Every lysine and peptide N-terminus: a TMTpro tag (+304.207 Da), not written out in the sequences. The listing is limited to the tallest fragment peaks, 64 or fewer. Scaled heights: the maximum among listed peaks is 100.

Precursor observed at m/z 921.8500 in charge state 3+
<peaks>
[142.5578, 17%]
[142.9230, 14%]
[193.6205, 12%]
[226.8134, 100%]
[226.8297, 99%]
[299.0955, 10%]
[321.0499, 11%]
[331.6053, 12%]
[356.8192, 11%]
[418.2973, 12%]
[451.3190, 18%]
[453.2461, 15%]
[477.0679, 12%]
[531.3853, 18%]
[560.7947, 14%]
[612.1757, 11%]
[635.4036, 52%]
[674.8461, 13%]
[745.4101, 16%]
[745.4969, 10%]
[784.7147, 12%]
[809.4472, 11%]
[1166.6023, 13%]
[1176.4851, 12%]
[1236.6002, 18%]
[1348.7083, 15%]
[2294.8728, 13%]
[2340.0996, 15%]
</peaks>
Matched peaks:
y1 +K	451.3190
y3 +PS	635.4036
b1 +L	418.2973
b2 +I	531.3853
Sequences that fit:
- LIGSDDQSDIALLQIQNPSK (good, 90%)
Modified residues: only the fixed ones | Monoisotopic mass: 2762.5311 Da | Mass error: -1.1 ppm | Intensity explained: 17% | Backbone bonds with an ion: 4 of 19 | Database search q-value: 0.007 | Measured neutral mass: 2762.528 Da

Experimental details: The digest was prepared with trypsin. The data come from Orbitrap Fusion Lumos.